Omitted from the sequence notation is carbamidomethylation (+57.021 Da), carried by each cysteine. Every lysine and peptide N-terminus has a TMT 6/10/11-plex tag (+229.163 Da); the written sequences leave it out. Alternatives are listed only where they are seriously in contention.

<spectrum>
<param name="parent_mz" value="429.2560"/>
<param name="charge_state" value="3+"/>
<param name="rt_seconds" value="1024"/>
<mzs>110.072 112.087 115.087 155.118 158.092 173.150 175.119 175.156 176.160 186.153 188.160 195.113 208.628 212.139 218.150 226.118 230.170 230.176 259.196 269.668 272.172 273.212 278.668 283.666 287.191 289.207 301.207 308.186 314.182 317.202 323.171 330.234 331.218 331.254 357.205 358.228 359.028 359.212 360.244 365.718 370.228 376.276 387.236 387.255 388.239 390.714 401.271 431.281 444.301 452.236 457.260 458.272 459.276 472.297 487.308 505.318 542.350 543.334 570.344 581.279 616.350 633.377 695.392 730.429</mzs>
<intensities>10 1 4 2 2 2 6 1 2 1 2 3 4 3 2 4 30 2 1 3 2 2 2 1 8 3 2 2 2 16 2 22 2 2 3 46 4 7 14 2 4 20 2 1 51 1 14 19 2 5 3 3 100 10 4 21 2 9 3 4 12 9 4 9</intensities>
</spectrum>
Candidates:
* SAAPPQEK: 99%
Modifications: only the fixed ones
Formula: C51[13C]8H98N12[15N]2O17
Calculated mass: 1284.7443 Da
Error: +1.4 ppm
Cleavages seen: 7 of 7
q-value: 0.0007
Organism: Homo sapiens
Measured neutral mass: 1284.746 Da
Peak labels: {"195.113": "internal PP", "226.118": "internal PQ", "230.170": "whole tag", "289.207": "a1", "308.186": "y3-H2O^2+", "317.202": "b1", "323.171": "internal PPQ", "357.205": "y4-NH3^2+", "360.244": "a2", "365.718": "y4^2+", "370.228": "b2-H2O", "376.276": "y1", "388.239": "b2", "431.281": "a3", "459.276": "b3", "487.308": "y2-H2O", "505.318": "y2", "616.350": "y3-NH3", "633.377": "y3", "730.429": "y4"}

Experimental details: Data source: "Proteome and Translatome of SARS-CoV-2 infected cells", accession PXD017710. The sample derives from Homo sapiens. Recorded for this sample: run type: fraction series; material: cells; fraction: 3. The enzyme used for digestion was trypsin. Setup: Q Exactive HF, HCD.